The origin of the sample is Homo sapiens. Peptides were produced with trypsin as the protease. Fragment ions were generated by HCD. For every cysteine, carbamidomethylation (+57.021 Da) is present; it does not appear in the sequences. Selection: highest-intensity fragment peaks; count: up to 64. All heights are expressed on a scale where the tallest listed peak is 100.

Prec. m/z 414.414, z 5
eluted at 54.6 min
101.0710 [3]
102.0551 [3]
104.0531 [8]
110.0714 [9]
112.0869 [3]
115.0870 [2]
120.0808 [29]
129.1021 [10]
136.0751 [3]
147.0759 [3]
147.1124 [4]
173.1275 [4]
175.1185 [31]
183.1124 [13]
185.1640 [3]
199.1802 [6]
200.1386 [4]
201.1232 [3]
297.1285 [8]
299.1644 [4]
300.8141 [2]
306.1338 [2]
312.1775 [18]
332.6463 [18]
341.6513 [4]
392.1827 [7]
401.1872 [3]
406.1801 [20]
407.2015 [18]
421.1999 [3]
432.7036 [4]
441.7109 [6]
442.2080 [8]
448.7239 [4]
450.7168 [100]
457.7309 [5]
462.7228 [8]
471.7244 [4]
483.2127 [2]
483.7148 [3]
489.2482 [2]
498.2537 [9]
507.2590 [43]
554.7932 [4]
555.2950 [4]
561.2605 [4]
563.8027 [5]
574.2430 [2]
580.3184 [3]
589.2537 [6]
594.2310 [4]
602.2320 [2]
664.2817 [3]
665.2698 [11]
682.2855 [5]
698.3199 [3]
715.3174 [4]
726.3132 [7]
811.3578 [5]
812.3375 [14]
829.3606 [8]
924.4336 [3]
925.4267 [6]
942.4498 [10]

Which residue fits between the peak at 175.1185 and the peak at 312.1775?
The distance between the peaks is 137.0590, which fits the residue mass of histidine (H), 137.0589.

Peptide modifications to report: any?
Modifications to report: none.

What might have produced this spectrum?
QVMDHAFLLLSSEREHR
How sure: 0.99

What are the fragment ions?
450.7168: y7++ | 507.2590: y8++ | 175.1185: y1 | 120.0808: imm F | 406.1801: b7-H2O++ | 407.2015: y6++ | 332.6463: b6-H2O++ | 312.1775: y2 | 812.3375: b7-NH3 | 183.1124: internal LS-H2O | 665.2698: b6-NH3 | 942.4498: b8 | 498.2537: y8-H2O++ | 110.0714: imm H | 462.7228: b8-H2O++ | 297.1285: b5-H2O++ | 104.0531: imm M | 442.2080: y7-NH3++ | 829.3606: b7 | 925.4267: b8-NH3 | 441.7109: y7-H2O++ | 563.8027: y9++ | 811.3578: b7-H2O | 299.1644: y4++ | 555.2950: y9-H2O++ M+1 | 594.2310: b5-NH3 | 341.6513: b6++ | 471.7244: b8++ | 200.1386: a2 | 554.7932: y9-H2O++ | 173.1275: internal LS-CO | 664.2817: b6-H2O | 102.0551: imm E | 101.0710: a1 | 112.0869: imm R-NH3 | 924.4336: b8-H2O | 201.1232: internal LS | 300.8141: y7+++ | 306.1338: b5++